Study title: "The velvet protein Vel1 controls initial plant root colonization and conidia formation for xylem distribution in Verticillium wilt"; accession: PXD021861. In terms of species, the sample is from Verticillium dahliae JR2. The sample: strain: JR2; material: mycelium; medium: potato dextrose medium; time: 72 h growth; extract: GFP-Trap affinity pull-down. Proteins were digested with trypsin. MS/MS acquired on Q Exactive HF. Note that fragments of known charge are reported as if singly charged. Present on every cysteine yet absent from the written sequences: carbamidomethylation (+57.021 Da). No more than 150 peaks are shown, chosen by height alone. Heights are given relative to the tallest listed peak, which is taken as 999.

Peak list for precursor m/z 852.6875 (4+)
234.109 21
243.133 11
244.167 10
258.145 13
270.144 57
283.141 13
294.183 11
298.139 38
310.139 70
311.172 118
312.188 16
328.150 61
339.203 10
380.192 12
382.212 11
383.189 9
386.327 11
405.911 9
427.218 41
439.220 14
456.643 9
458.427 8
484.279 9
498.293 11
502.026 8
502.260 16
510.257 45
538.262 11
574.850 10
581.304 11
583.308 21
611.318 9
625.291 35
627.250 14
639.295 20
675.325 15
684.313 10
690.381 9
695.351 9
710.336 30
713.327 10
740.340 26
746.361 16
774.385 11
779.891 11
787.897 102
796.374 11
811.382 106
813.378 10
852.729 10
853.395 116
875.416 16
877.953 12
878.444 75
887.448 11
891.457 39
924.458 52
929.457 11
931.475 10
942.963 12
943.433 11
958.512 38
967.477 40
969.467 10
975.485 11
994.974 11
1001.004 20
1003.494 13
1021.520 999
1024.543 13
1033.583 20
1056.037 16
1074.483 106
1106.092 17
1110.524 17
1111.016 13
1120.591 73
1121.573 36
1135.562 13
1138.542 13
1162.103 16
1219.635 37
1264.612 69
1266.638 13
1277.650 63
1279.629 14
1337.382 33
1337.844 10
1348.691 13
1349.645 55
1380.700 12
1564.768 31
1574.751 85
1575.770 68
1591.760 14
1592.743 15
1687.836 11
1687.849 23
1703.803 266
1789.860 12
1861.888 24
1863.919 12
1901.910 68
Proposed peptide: SSIPVNPGQQAVKEEPAEPTEVVPLTAEAYEK
Confidence in the match: good
Mods: none | Theoretical neutral mass: 3406.7144 Da | Error: +1.9 ppm | Matched intensity: 49% | Backbone bonds with an ion: 13 of 31 | Source protein: D-arabinitol 2-dehydrogenase (BJF96_g2772, A0A2J8CWY0) | Organism: Verticillium dahliae | Precursor neutral mass: 3406.721 Da | Order not fixed by the main ion series: S1-V5, N6-E15, P16-E18, P19-T20, Y30-K32
Explained peaks: 1021.520 y(9), 311.172 PVN internal, 811.382 y(7), 1120.591 y(10), 310.139 EPT-H2O internal, 328.150 EPT internal, 270.144 b(3)-H2O, 924.458 y(8), 510.257 y(4), 427.218 PTEV internal, 298.139 EPA internal, 1219.635 y(11), 1564.768 b(15), 710.336 y(6), 583.308 PLTAEA internal, 639.295 y(5), 502.260 y(9)-H2O(2+), 439.220 y(3), 1348.691 y(12), 1135.562 b(22)-H2O(2+), 1003.494 y(9)-H2O, 283.141 PGQ internal, 258.145 y(2)-H2O, 581.304 b(6)-NH3, 975.485 y(27)(3+), 774.385 b(15)-NH3(2+), 931.475 b(18)(2+), 484.279 b(5)